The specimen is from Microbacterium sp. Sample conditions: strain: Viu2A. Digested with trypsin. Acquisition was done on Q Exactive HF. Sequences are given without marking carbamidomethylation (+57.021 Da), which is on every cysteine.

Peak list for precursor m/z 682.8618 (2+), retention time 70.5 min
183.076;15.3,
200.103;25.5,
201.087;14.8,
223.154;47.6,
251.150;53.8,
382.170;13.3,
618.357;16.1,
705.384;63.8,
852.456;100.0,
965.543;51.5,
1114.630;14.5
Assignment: EAAQLFSASTIAR
P(correct): 90%
Modified residues: none | Share of listed intensity explained: 72% | Bonds covered: 5 of 12 | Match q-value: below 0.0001 | Observed mass: 1363.709 Da
Matched peaks:
* 183.076 = b2-H2O
* 200.103 = int AQ
* 201.087 = b2
* 382.170 = b4-H2O
* 618.357 = y6
* 705.384 = y7
* 852.456 = y8
* 965.543 = y9